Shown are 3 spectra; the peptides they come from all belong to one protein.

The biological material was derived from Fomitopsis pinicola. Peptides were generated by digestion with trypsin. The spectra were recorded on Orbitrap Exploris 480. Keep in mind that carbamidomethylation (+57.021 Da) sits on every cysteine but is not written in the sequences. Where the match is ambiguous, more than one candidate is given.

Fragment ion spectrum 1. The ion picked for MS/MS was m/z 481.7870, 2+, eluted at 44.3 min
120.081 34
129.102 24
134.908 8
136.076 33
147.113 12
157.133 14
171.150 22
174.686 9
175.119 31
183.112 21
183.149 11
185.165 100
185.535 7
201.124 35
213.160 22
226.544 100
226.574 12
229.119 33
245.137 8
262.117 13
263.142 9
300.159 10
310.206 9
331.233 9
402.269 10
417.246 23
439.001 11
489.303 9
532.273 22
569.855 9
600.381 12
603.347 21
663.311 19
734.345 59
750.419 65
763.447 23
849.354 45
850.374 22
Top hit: IVFNSAALK 99%
What each peak is:
- 147.113: y1
- 331.233: y3
- 402.269: y4
- 489.303: y5
- 603.347: y6
- 750.419: y7
- 213.160: b2
- 129.102: y1-H2O
- 185.165: a2
- 120.081: imm F

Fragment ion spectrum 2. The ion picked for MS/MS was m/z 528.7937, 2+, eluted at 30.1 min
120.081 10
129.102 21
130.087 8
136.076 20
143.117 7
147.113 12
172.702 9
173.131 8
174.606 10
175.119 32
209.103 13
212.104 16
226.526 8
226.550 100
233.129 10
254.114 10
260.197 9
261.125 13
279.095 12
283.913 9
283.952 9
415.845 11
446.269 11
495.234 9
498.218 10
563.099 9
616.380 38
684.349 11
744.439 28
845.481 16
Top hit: NPTQGISALR 99%
What each peak is:
- 175.119: y1
- 446.269: y4
- 616.380: y6
- 744.439: y7
- 845.481: y8
- 212.104: b2

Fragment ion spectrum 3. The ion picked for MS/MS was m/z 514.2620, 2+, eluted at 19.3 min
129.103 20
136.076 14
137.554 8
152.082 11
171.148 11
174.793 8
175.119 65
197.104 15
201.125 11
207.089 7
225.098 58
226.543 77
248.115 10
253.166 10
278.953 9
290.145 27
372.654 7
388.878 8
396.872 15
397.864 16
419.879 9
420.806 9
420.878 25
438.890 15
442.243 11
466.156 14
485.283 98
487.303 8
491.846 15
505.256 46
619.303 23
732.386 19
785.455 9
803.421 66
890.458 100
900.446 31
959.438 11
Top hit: HSALSIEDR 99%
What each peak is:
- 175.119: y1
- 290.145: y2
- 619.303: y5
- 732.386: y6
- 803.421: y7
- 890.458: y8
- 225.098: b2
- 207.089: b2-H2O
- 197.104: a2
- 505.256: p-H2O++
- 201.125: int LS

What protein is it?
Aminopeptidase (FOMPIDRAFT_1169421, S8DMV1, Fomitopsis schrenkii).

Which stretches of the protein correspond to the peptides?
IVFNSAALK (50-58), HSALSIEDR (585-593), NPTQGISALR (753-762).

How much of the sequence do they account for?
28/897 residues (3%).